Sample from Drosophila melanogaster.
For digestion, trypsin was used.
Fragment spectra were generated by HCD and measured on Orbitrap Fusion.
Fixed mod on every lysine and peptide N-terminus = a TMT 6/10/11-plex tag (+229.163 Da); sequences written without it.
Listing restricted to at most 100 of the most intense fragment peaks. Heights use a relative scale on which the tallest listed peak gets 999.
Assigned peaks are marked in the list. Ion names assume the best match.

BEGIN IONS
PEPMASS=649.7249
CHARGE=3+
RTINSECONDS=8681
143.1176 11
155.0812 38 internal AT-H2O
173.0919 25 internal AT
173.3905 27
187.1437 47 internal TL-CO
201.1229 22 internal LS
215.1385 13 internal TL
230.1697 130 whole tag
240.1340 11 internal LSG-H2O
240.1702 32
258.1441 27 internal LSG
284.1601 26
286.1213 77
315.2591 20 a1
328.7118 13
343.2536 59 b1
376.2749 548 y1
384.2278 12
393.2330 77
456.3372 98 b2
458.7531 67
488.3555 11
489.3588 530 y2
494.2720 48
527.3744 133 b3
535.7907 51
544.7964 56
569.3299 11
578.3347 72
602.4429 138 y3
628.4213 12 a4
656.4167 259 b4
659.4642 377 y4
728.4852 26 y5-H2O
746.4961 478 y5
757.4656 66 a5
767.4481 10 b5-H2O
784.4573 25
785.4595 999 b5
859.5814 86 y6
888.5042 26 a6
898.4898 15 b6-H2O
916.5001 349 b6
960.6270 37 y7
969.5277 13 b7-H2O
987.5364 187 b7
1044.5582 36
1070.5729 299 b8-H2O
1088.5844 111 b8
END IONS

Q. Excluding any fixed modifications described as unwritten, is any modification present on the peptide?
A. No, nothing to report.

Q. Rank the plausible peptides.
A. LLAEEMATLSGLLK (firm, 99%)

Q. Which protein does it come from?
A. LD34147p (Dmel\CG5080, Q7K3E2), residues 382 to 395.

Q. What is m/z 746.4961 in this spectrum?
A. The peak at m/z 746.4961 is assigned to y5, which represents the last 5 residues (SGLLK), charge 1+.

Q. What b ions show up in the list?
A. b1, b2, b3, b4, b5, b6, b7 and b8.

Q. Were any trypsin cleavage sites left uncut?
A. Count: 0.